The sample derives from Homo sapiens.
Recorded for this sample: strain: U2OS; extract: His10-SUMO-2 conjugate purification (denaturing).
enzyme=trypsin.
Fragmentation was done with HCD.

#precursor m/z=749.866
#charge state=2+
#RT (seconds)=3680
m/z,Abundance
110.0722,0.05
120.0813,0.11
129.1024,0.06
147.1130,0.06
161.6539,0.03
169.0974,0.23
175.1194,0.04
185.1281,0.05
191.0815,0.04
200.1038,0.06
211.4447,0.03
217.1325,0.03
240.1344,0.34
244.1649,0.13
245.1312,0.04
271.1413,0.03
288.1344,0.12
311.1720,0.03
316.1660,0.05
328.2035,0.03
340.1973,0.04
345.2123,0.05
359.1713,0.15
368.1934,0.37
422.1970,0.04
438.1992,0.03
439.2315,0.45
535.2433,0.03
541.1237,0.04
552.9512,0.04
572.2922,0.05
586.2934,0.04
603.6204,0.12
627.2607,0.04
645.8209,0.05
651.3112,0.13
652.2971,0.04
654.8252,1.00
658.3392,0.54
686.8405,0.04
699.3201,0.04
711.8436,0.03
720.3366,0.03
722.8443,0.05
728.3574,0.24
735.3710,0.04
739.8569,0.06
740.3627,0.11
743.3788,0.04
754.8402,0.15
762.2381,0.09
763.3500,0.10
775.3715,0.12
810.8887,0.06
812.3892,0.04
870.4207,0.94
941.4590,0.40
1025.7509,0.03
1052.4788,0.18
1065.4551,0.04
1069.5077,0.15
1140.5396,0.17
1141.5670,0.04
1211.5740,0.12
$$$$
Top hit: (carb)-FPAAQAPDPSETPK - 99%
Intensity explained: 70%
Protein: Actin-binding LIM protein 1 (ABLIM1, O14639)
Protein positions: 550-563
Assignments: imm(F) at 120.0813; y1-H2O at 129.1024; y1 at 147.1130; internal-PA at 169.0974; b1 at 191.0815; internal-AQ at 200.1038; internal-PAA at 240.1344; y2 at 244.1649; internal-AAQ at 271.1413; b2 at 288.1344; y3 at 345.2123; b3 at 359.1713; internal-PAAQ at 368.1934; internal-PAAQA at 439.2315; internal-PDPSET at 627.2607; y13-H2O++ at 645.8209; y13++ at 654.8252; y6 at 658.3392; y8 at 870.4207; y9 at 941.4590; y10-NH3 at 1052.4788; y10 at 1069.5077; y11 at 1140.5396